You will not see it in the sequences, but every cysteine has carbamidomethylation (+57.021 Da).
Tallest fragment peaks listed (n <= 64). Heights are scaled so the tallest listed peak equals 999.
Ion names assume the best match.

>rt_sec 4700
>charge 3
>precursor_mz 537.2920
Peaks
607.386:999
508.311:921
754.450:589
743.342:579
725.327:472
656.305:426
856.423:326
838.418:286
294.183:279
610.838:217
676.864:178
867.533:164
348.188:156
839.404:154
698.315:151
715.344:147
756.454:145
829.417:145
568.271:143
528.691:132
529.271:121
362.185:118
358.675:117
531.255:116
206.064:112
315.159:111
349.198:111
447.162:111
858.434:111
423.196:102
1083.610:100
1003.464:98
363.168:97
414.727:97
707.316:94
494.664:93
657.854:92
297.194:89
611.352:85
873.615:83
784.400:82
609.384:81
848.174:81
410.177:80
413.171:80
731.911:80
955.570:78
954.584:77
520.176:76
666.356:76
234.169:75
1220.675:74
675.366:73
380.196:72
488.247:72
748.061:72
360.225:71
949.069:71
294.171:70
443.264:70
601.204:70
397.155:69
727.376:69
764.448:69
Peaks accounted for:
* 294.183 = y2
* 508.311 = y4
* 607.386 = y5
* 754.450 = y6
* 867.533 = y7
* 954.584 = y8
* 1083.610 = y9
* 1220.675 = y10
* 610.838 = y10^2
* 675.366 = y11^2
* 731.911 = y12^2
* 656.305 = b5
* 743.342 = b6
* 856.423 = b7
* 666.356 = y11-H2O^2
* 725.327 = b6-H2O
* 363.168 = b6-H2O^2
* 838.418 = b7-H2O
* 715.344 = a6
* 362.185 = int. LEH-H2O
* 380.196 = int. LEH
Leading candidate: FLEHESIFVTIFK - 99%
PTMs: none
Chemical formula: C79H116N16O20
Theoretical neutral mass: 1608.8552 Da
Precursor error: -0.6 ppm
Share of listed intensity explained: 59%
Bonds covered: 10 of 12
Measured neutral mass: 1608.854 Da
Residues whose order the peaks leave open: T10-I11, F12-K13

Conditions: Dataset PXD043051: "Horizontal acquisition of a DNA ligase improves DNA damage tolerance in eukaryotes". Derived from Adineta vaga. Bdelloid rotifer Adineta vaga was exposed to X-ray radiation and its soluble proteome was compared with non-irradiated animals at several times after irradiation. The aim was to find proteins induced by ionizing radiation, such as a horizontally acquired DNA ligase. Sample conditions: material: whole animal soluble protein extract. The peptides result from digestion with trypsin. Recorded on timsTOF Pro.